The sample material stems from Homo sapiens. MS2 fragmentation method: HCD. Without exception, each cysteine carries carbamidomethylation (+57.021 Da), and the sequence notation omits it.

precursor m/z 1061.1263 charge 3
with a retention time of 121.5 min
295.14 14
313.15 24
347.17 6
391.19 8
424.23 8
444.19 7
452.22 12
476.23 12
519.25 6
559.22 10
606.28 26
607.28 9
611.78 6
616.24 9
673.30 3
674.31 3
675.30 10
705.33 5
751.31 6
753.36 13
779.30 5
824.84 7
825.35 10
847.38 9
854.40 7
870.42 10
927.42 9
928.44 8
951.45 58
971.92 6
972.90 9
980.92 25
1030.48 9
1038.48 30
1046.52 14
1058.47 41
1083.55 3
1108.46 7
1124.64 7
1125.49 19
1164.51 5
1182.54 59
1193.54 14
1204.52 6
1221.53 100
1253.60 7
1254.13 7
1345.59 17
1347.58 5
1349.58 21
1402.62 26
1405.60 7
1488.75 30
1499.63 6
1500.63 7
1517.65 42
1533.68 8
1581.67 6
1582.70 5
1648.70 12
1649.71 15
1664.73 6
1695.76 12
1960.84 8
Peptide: ISNHPSSFGMYPSQMN(+0.98)GYGSSPTFSQTDR [99%]
Elemental formula: C136H197N37O48S2
Error: +0.6 ppm
Matched intensity: 76%
Neutral mass: 3180.357 Da
Peak annotations: 391.19 [y3+ +TDR], 519.25 [y4+ +Q], 606.28 [y5+ +S], 753.36 [y6+ +F], 854.40 [y7+ +T], 951.45 [y8+ +P], 476.23 [y8++], 1038.48 [y9+ +S], 1182.54 [y11+ +GS], 1345.59 [y12+ +Y], 673.30 [y12++], 1402.62 [y13+ +G], 1517.65 [y14+ +N(+0.98)], 1648.70 [y15+ +M], 824.84 [y15++], 1960.84 [y18+ +PSQ], 980.92 [y18++], 452.22 [b4+], 870.42 [b8+], 927.42 [b9+ +G], 1058.47 [b10+ +M], 1221.53 [b11+ +Y], 1405.60 [b13+ +PS], 1533.68 [b14+ +Q], 1664.73 [b15+ +M], 1499.63 [y14-H2O+], 1500.63 [y14-NH3+], 971.92 [y18-H2O++], 705.33 [b7-H2O+], 1204.52 [b11-NH3+], 424.23 [a4+], 1030.48 [a10+], 1193.54 [a11+], 295.14 [int. PSQ-H2O], 313.15 [int. PSQ], 444.19 [int. PSQM], 559.22 [int. PSQMN(+0.98)], 616.24 [int. PSQMN(+0.98)G], 825.35 [y15++ iso1], 1649.71 [y15+ iso1]